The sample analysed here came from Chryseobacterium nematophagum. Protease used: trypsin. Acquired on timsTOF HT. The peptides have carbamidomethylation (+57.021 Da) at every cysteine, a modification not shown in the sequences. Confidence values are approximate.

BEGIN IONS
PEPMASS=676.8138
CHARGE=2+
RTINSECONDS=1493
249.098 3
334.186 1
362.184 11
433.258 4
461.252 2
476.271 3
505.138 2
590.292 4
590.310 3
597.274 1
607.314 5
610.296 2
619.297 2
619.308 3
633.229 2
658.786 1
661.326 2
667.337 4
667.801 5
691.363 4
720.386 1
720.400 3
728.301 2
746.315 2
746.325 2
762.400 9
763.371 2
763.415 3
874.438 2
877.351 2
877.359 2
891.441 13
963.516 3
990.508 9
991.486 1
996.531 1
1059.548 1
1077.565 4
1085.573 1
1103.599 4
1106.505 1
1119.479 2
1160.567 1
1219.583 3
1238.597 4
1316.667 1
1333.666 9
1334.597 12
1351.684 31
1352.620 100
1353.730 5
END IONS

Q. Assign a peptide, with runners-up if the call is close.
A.
* DCNDKIMLESK (confidence 0.99)

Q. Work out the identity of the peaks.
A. y4 at 476.271, b4 at 505.138, y5-NH3 at 590.292, y5 at 607.314, y10-H2O(2+) at 610.296, y10(2+) at 619.297, b5 at 633.229, p-H2O(2+) at 667.801, y6 at 720.400, b6-H2O at 728.301, b6 at 746.315, b7 at 877.351, y8 at 963.516, y9-H2O at 1059.548, y9 at 1077.565, b9 at 1119.479, y10-H2O at 1219.583, p at 1352.620

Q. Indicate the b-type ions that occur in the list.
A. b4, b5, b6, b7 and b9.

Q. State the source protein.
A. Uncharacterized protein (D1632_04940, A0A3M7LCN5), residues 98 to 108; it is shared, with other genes numbering 1.

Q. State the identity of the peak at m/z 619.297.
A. The signal at m/z 619.297 corresponds to y10(2+), namely the last 10 residues (CNDKIMLESK), charge 2+.

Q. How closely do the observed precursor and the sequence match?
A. The error is +1.4 ppm relative to the theoretical m/z of 676.8129.